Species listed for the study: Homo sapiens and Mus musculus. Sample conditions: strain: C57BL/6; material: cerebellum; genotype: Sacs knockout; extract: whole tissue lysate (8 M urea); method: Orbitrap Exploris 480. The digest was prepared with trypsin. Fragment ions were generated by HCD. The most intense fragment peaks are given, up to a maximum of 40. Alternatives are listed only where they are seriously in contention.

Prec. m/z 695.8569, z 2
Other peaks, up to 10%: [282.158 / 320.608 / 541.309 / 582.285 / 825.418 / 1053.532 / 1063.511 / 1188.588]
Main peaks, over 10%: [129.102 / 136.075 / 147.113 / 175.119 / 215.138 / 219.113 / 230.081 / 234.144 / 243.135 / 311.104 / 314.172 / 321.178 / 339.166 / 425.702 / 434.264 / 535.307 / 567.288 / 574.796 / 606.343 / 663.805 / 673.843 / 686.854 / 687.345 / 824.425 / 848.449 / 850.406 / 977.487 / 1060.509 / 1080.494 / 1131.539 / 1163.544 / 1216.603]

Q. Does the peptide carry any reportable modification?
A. None to report.

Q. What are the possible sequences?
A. LEAARPADAGTYR
Assignment confidence: 99%
Lower-ranked matches: none close

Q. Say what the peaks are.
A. {"y5": 567.29, "b8": 824.43, "imm. Y": 136.08, "y11++": 574.80, "y8": 850.41, "y1": 175.12, "prec-H2O++": 686.85, "prec-NH3++": 687.35, "y10-NH3": 1060.51, "a2": 215.14, "y8++": 425.70, "b2": 243.14, "b12": 1216.60, "b3": 314.17, "b11": 1053.53, "b5": 541.31}